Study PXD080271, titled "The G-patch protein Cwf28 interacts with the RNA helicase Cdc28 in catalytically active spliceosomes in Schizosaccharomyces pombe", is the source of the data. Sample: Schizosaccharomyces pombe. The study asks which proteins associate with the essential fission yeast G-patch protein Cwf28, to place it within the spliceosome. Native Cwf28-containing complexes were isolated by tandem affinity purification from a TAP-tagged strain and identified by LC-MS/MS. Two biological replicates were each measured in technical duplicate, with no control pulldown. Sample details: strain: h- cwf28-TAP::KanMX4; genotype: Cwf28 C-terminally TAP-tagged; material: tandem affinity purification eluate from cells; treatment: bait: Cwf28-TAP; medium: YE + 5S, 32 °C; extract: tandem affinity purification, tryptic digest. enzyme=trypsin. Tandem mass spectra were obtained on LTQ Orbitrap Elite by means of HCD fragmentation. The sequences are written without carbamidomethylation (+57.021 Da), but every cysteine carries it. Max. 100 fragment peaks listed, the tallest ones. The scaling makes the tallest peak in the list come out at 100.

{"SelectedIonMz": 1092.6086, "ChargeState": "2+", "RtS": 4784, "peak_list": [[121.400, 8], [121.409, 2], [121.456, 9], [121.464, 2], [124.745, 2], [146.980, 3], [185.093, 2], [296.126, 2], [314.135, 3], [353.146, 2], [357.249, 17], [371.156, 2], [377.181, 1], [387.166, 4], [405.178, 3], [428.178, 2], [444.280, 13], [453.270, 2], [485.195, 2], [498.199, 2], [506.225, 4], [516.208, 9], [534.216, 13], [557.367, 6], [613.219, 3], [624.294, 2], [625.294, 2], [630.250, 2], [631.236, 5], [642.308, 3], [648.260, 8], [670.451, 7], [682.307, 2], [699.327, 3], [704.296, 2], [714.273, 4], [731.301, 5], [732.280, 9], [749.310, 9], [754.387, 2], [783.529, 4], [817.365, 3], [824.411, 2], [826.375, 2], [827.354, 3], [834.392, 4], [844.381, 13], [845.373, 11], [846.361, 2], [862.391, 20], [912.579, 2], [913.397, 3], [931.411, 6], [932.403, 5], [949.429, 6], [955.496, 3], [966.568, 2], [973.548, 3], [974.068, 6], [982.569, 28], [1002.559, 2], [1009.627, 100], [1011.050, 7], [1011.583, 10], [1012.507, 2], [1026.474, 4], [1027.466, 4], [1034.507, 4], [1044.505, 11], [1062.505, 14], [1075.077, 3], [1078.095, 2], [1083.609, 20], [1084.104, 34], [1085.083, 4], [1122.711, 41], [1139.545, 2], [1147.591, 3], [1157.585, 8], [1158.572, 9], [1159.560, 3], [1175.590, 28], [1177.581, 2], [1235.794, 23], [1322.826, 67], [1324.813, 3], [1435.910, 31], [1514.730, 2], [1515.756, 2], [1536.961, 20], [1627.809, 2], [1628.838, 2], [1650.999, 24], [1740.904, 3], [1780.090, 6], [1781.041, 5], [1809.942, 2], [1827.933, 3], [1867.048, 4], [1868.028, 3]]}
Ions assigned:
ion	m/z
internal PS	185.093
internal PSE-H2O	296.126
internal PSE	314.135
y3	357.249
internal GPSE	371.156
a4	377.181
b4-H2O	387.166
b4	405.178
internal PSEN	428.178
y4	444.280
internal LIPE	453.270
a5	506.225
b5-H2O	516.208
b5	534.216
y5	557.367
b6-H2O	630.250
b6-NH3	631.236
internal PSENTL	642.308
b6	648.260
y6	670.451
b7-H2O	731.301
b7-NH3	732.280
b7	749.310
y7	783.529
a8	834.392
b8-H2O	844.381
b8-NH3	845.373
b8	862.391
y8	912.579
b9-H2O	931.411
b9-NH3	932.403
b9	949.429
y18^2+	982.569
y19-NH3^2+	1002.559
y9	1009.627
a10	1034.507
b10-H2O	1044.505
b10	1062.505
precursor-H2O^2+	1083.609
precursor-NH3^2+	1084.104
y10	1122.711
a11	1147.591
b11-H2O	1157.585
b11-NH3	1158.572
b11	1175.590
y11	1235.794
y12	1322.826
y13	1435.910
y14	1536.961
y15	1650.999
b17-H2O	1809.942
Proposed peptide: YGPSENTLSLIPELLLSPIK
Posterior probability: 99%
Modifications: none
Elemental formula: C101H166N22O31
Monoisotopic mass: 2183.2089 Da
Precursor error: -2.9 ppm
Cleavages seen: 15 of 19
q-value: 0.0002
From protein: Cytoskeletal protein syp1 (syp1, O43059)
Protein's organism: Schizosaccharomyces pombe
Precursor neutral mass: 2183.203 Da